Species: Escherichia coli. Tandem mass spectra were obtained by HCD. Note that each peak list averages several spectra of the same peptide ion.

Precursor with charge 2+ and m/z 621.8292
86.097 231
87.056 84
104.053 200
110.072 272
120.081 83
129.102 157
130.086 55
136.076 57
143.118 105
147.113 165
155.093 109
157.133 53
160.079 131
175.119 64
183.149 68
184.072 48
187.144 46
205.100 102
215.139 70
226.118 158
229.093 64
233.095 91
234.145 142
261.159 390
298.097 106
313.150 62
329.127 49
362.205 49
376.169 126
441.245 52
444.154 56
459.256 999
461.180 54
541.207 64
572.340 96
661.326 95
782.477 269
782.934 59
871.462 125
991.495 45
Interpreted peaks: 147.113 is y1+ +K, 234.145 is y2+ +S, 362.205 is y3+ +Q, 459.256 is y4+ +P, 572.340 is y5+ +I, 782.477 is y7+ +PL, 233.095 is b2+ +MT, 461.180 is b4+ +NN, 129.102 is y1-H2O+, 130.086 is y1-NH3+, 441.245 is y4-H2O+, 329.127 is b3-H2O+, 444.154 is b4-NH3+, 541.207 is b5-NH3+, 991.495 is b9-H2O+, 205.100 is a2+, 226.118 is int. PQ, 229.093 is int. NN, 313.150 is int. PQS, 86.097 is imm. L/I, 87.056 is imm. N, 104.053 is imm. M
Interpretation: MTNNPLIPQSK (99%)
Theoretical neutral mass: 1241.6438 Da
Bonds covered: 7 of 10
Protein: Methionine aminotransferase (ybdL, P77806)
Organism: Escherichia coli
Residues the ladder does not order: M1-T2, P5-L6